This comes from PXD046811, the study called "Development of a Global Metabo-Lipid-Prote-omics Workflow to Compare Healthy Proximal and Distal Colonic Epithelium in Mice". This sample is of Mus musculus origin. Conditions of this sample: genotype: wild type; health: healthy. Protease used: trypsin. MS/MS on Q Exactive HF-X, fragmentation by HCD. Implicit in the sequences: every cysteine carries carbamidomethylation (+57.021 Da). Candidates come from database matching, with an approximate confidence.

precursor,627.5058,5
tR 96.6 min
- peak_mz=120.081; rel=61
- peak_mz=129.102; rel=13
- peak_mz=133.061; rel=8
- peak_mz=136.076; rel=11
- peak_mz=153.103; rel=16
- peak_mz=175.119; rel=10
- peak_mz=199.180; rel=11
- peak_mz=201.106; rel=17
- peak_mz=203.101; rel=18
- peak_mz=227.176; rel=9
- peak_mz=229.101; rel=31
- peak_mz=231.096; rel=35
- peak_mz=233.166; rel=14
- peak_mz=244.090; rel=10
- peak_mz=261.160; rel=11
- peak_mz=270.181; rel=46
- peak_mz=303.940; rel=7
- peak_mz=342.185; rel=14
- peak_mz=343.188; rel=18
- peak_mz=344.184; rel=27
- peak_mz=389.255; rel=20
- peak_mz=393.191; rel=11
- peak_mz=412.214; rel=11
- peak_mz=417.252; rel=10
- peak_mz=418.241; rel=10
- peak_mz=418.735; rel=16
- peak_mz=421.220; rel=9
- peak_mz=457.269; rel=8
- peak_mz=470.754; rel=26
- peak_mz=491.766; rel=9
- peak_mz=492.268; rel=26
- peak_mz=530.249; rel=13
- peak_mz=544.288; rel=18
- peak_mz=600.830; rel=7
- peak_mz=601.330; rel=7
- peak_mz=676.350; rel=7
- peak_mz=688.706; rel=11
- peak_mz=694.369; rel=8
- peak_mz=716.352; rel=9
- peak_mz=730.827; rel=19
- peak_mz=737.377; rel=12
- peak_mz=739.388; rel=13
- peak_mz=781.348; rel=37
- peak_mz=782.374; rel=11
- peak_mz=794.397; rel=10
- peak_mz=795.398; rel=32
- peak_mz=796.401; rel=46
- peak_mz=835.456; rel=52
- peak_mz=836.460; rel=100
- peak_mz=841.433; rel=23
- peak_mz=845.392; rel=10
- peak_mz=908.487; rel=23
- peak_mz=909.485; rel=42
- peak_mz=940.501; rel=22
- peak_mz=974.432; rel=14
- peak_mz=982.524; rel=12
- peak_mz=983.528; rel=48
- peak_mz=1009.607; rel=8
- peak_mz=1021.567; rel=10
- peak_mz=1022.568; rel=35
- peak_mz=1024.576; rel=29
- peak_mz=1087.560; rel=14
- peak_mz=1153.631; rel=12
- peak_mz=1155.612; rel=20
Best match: RHAELSFVFLTDGVTGNDSLEESVHSMR
Match probability: 99%
Elemental formula: C134H209N39O46S
Calculated mass: 3132.4935 Da
Bond coverage: 14 of 27
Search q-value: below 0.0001
Precursor neutral mass: 3132.493 Da
Residues the ladder does not order: R1-S6, T11-G13, G16-L20, S23-V24, S26-M27
Ions assigned: {"y(1)": 175.119, "y(3)": 393.191, "y(4)": 530.249, "y(6)": 716.352, "y(7)": 845.392, "y(8)": 974.432, "y(13)++": 730.827, "y(14)++": 781.348, "b(6)": 694.369, "b(7)": 841.433, "b(7)++": 421.220, "b(8)": 940.501, "b(8)++": 470.754, "b(9)": 1087.560, "b(9)++": 544.288, "b(10)++": 600.830, "b(13)++": 737.377, "b(6)-H2O": 676.350, "b(7)-H2O++": 412.214, "F immonium": 120.081, "b(10)++ iso1": 601.330}
Further peaks fit a co-eluting peptide: VGIFPISYVEK, 2+, precursor 626.35. Ions: b(3) 270.181, b(4) 417.252, y(7) 835.456, y(8) 982.524